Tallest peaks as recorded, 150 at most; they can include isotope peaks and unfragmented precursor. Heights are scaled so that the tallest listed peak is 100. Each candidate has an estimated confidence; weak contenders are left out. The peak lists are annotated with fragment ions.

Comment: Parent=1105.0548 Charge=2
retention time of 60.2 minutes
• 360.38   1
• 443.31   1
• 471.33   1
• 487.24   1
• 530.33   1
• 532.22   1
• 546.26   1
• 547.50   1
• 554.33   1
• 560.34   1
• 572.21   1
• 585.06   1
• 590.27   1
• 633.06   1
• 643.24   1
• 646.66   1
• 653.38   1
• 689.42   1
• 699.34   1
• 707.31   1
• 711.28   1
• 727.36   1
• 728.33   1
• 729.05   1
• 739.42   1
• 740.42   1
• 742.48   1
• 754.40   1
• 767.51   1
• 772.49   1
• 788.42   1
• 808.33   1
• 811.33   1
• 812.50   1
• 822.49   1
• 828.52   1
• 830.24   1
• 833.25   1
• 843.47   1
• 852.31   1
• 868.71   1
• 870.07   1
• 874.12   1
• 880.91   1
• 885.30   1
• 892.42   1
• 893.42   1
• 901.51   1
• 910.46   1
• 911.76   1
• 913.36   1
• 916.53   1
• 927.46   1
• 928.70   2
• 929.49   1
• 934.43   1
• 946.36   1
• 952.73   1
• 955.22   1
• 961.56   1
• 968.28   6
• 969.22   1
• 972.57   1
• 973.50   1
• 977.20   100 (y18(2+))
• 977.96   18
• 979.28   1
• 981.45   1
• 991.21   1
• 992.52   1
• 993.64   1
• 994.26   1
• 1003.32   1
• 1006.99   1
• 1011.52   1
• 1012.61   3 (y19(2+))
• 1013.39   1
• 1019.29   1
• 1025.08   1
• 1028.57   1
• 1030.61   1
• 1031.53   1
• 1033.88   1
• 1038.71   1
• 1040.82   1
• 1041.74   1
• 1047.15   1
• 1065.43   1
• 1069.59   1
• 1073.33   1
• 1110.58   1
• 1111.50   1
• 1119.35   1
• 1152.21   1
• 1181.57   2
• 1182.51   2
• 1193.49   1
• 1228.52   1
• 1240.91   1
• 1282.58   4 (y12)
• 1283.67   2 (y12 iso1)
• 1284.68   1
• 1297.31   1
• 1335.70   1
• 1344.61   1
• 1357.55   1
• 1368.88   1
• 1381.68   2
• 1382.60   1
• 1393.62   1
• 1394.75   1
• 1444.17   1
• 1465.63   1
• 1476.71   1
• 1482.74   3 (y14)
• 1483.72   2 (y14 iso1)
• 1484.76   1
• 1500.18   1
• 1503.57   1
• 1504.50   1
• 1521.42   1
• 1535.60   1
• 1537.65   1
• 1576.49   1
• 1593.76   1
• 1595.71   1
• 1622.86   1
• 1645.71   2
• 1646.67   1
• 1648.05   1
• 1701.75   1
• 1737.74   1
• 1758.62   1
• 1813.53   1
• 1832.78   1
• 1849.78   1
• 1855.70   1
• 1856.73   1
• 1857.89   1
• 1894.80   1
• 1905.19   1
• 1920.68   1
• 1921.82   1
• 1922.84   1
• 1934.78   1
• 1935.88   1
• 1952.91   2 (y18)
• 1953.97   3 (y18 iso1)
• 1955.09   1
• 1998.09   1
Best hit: NAAPPLYTVTAEEYETVAAAK, 0.99
Mods: none; Elemental formula: C99H153N23O34; Precursor mass error: +0.0 ppm; Explained intensity: 57%; Cleavages seen: 4 of 20; Neutral mass: 2208.095 Da; Order taken from the database: N1-A2, P4-Y7, T8-V9, T10-K21

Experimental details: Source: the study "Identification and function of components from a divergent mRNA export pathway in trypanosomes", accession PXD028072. Species of origin: Trypanosoma cruzi Dm28c. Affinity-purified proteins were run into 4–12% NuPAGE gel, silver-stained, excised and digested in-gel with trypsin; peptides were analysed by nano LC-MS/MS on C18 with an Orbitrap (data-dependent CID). The sample: strain: Dm28c; genotype: wild type. The digest was prepared with trypsin. MS instrument: LTQ Orbitrap XL ETD. Fragment masses are of low resolution, good to about 0.5 m/z.